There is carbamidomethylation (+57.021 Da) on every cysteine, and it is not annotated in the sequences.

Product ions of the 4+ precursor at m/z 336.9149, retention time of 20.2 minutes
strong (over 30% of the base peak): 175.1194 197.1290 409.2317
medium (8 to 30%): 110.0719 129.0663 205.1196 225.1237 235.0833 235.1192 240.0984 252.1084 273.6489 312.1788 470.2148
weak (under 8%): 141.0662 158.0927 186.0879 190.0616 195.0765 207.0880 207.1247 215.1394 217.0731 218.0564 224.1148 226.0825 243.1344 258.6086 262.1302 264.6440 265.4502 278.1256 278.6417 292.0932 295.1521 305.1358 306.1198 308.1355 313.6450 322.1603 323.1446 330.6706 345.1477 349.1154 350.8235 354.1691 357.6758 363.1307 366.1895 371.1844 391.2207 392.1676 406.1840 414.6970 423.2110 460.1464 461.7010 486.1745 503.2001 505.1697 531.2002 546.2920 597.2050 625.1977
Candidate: ELEQNANHPHR
P(correct): 0.99
Runners-up: nothing close
Modifications: none; Molecular formula: C55H85N21O19; Monoisotopic mass: 1343.6331 Da; Mass error: -1.9 ppm; Bonds covered: 8 of 10; Source protein: BAG family molecular chaperone regulator 5 (BAG5, Q9UL15); Position in protein: 81-91; Order not fixed by the main ion series: E1-L2, E3-Q4
Peak identities: 409.2317 y3 | 175.1194 y1 | 110.0719 immonium H | 225.1237 b2-H2O | 205.1196 y3++ | 273.6489 y4++ | 312.1788 y2 | 235.1192 internal HP | 252.1084 internal NH | 322.1603 y5-NH3++ | 414.6970 y7-NH3++ | 546.2920 y4 | 215.1394 a2 | 366.1895 y6++ | 330.6706 y5++ | 354.1691 b3-H2O | 357.6758 y6-NH3++ | 391.2207 y3-H2O | 158.0927 y1-NH3 | 323.1446 internal ANH | 423.2110 y7++ | 207.1247 internal HP-CO | 224.1148 internal NH-CO | 295.1521 y2-NH3 | 186.0879 internal NA | 243.1344 b2

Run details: The origin of the sample is Homo sapiens. Protein digestion was performed with trypsin. The method of fragmentation was HCD.